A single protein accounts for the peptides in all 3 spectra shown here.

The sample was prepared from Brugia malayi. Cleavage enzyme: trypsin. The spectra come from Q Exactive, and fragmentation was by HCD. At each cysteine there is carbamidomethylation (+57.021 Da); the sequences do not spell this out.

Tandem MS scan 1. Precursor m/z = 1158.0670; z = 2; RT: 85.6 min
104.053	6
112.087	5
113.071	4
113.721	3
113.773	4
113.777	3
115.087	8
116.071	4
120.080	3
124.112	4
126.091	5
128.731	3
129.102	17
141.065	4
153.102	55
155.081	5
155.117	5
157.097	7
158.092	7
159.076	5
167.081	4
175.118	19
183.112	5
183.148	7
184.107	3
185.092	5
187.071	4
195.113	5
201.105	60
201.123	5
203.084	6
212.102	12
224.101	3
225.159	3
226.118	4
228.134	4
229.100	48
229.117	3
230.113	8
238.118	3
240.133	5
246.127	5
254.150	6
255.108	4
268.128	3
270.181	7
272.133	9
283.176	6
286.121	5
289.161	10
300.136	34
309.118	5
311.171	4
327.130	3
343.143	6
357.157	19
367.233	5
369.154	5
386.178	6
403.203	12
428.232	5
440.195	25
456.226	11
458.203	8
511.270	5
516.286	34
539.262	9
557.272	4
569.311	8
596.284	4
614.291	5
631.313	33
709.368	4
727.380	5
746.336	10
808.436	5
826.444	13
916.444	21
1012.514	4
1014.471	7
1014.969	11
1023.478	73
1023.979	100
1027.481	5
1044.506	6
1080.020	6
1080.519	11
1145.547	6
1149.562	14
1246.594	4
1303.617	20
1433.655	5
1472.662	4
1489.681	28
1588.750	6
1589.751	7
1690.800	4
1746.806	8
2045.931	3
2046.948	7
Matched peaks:
* 175.118 = y1
* 289.161 = y2
* 403.203 = y3
* 516.286 = y4
* 631.313 = y5
* 746.336 = y6
* 916.444 = y8
* 1044.506 = y9
* 1145.547 = y10
* 1246.594 = y11
* 1303.617 = y12
* 1489.681 = y14
* 1588.750 = y15
* 1746.806 = y17
* 2045.931 = y20
* 1023.478 = y20 2+
* 1080.020 = y21 2+
* 157.097 = b2
* 270.181 = b3
* 367.233 = b4
* 569.311 = b6
* 727.380 = b8
* 826.444 = b9
* 1012.514 = b11
* 158.092 = y1-NH3
* 272.133 = y2-NH3
* 386.178 = y3-NH3
* 614.291 = y5-NH3
* 1027.481 = y9-NH3
* 1472.662 = y14-NH3
* 1014.471 = y20-H2O 2+
* 1014.969 = y20-NH3 2+
* 709.368 = b8-H2O
* 808.436 = b9-H2O
* 129.102 = a2
* 141.065 = internal GT-H2O
* 159.076 = internal GT
* 183.112 = internal TV-H2O
* 187.071 = internal GE
* 201.105 = internal PM-CO
* 201.123 = internal TV
* 203.084 = internal MA
* 212.102 = internal TQ-H2O
* 228.134 = internal LN
* 229.100 = internal PM
* 229.117 = internal LD
* 230.113 = internal TQ
* 300.136 = internal PMA
* 357.157 = internal PMAG
* 458.203 = internal PMAGT
* 557.272 = internal PMAGTV
* 104.053 = imm(M)
* 112.087 = imm(R-NH3)
* 1023.979 = y20 2+ isotope
* 1080.519 = y21 2+ isotope
* 1589.751 = y15 isotope
* 2046.948 = y20 isotope
Plausible peptides:
#1 GVIPMAGTVGEGTTQGLDDLNNR: 0.99

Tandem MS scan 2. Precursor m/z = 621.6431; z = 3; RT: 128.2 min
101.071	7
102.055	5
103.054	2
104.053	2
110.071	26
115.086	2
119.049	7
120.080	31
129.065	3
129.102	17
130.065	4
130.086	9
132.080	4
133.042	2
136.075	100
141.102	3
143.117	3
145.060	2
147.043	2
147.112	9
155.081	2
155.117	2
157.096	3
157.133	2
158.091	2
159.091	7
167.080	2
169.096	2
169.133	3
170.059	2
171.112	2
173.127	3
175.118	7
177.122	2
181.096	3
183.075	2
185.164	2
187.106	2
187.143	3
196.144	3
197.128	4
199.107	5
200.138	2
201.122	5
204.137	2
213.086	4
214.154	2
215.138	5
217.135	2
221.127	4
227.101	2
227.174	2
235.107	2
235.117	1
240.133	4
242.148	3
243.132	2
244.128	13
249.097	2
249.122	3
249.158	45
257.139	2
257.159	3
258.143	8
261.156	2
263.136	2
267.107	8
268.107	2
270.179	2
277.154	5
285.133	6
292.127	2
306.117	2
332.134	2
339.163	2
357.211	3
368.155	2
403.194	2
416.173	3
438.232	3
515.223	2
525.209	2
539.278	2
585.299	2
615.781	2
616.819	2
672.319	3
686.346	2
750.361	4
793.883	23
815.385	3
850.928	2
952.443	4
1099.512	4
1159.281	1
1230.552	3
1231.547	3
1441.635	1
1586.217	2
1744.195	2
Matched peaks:
* 147.112 = y1
* 438.232 = y3
* 585.299 = y4
* 686.346 = y5
* 815.385 = y6
* 952.443 = y7
* 1099.512 = y8
* 1230.552 = y9
* 615.781 = y9 2+
* 672.319 = y10 2+
* 750.361 = y12 2+
* 793.883 = y13 2+
* 277.154 = b2
* 129.102 = y1-H2O
* 130.086 = y1-NH3
* 257.159 = y2-H2O
* 258.143 = y2-NH3
* 403.194 = b4-H2O
* 249.158 = a2
* 145.060 = internal SG
* 157.096 = internal GV
* 173.127 = internal IS-CO
* 201.122 = internal IS
* 221.127 = internal TF-CO
* 244.128 = internal SGV
* 249.097 = internal HE-H2O
* 249.122 = internal TF
* 257.139 = internal FH-CO
* 267.107 = internal HE
* 270.179 = internal GVI
* 285.133 = internal FH
* 292.127 = internal YQ
* 357.211 = internal ISGV
* 368.155 = internal HET
* 416.173 = internal MFH
* 515.223 = internal FHET
* 101.071 = imm(Q)
* 102.055 = imm(E)
* 104.053 = imm(M)
* 110.071 = imm(H)
* 120.080 = imm(F)
* 136.075 = imm(Y)
* 1231.547 = y9 isotope
Plausible peptides:
#1 YISGVIMFHETFYQK: 0.99

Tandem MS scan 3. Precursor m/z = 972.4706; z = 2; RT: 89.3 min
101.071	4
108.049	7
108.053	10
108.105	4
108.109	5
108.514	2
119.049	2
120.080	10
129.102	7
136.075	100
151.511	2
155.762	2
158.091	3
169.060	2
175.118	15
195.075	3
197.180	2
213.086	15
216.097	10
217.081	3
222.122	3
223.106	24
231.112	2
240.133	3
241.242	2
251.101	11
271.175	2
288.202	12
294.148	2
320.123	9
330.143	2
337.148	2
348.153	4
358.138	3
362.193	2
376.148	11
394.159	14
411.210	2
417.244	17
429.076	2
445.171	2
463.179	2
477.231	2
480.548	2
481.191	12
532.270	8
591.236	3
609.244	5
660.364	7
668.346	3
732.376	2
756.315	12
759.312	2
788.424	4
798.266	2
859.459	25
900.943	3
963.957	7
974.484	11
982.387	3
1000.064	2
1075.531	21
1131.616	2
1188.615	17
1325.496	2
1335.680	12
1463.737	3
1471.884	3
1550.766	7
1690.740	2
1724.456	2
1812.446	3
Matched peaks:
* 175.118 = y1
* 288.202 = y2
* 417.244 = y3
* 532.270 = y4
* 660.364 = y5
* 788.424 = y6
* 859.459 = y7
* 974.484 = y8
* 1075.531 = y9
* 1188.615 = y10
* 1335.680 = y11
* 668.346 = y11 2+
* 1463.737 = y12
* 732.376 = y12 2+
* 1550.766 = y13
* 900.943 = y15 2+
* 394.159 = b3
* 481.191 = b4
* 609.244 = b5
* 756.315 = b6
* 158.091 = y1-NH3
* 271.175 = y2-NH3
* 213.086 = b2-H2O
* 376.148 = b3-H2O
* 463.179 = b4-H2O
* 591.236 = b5-H2O
* 963.957 = parent-NH3 2+
* 216.097 = internal SQ
* 217.081 = internal TD
* 223.106 = internal SY-CO
* 251.101 = internal SY
* 477.231 = internal FLTD
* 101.071 = imm(Q)
* 120.080 = imm(F)
* 136.075 = imm(Y)
Plausible peptides:
#1 (+42.01)-TSYSQFLTDAQKDELR: 0.99

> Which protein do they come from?
Fructose-bisphosphate aldolase (bma-aldo-1, A0A0H5S7G0).

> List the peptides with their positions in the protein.
TSYSQFLTDAQKDELR (2-17), YISGVIMFHETFYQK (73-87), GVIPMAGTVGEGTTQGLDDLNNR (112-134).

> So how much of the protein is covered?
The peptides cover 54 of the 363 residues, i.e. 15%.